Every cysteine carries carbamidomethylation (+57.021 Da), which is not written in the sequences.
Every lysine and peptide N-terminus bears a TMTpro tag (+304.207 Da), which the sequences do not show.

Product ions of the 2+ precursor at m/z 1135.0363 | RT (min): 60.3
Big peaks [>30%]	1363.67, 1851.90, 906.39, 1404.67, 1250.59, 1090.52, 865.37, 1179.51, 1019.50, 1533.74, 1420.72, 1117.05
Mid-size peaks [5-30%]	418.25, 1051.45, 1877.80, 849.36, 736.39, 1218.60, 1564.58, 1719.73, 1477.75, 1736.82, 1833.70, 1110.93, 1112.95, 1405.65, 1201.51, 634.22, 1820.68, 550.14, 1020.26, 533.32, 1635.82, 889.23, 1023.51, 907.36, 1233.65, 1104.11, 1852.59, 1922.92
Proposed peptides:
1) SGTGEEWQALGGSATDADGR (99%)
Modified residues: only the fixed ones
Formula: C87[13C]7H146N26[15N]2O37
Calculated mass: 2268.0579 Da
Explained intensity: 91%
Bonds covered: 16 of 19
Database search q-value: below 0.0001
Protein match: 5-hydroxyisourate hydrolase (KY5_6543, A0A291QIM1)
Position in protein: 33-52
Taxon: Streptomyces formicae
Precursor neutral mass: 2268.058 Da
Residues whose order the peaks leave open: G4-E5, D18-R20
Fragment assignments:
ion	m/z
y4	418.25
y5	533.32
b3	550.14
y6	634.22
b5	736.39
y9	849.36
b6	865.37
y10-NH3	889.23
y10	906.39
y10 13C	907.36
y11	1019.50
a7	1023.51
b7	1051.45
y12	1090.52
b8	1179.51
y13-NH3	1201.51
y13	1218.60
b9-NH3	1233.65
b9	1250.59
b10	1363.67
y14	1404.67
y14 13C	1405.65
b11	1420.72
b12	1477.75
y15	1533.74
b13	1564.58
b14	1635.82
y17	1719.73
b15	1736.82
y18	1820.68
b16	1851.90
y19	1877.80
b17	1922.92

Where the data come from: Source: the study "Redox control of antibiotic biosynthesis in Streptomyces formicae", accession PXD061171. The sample was taken from Streptomyces formicae. The sample: material: whole-cell biomass; medium: SFM agar; time: 5 days growth. Cleavage enzyme: trypsin. Fragmentation: CID; instrument: Orbitrap Eclipse. Fragment m/z values are accurate only to about 0.5.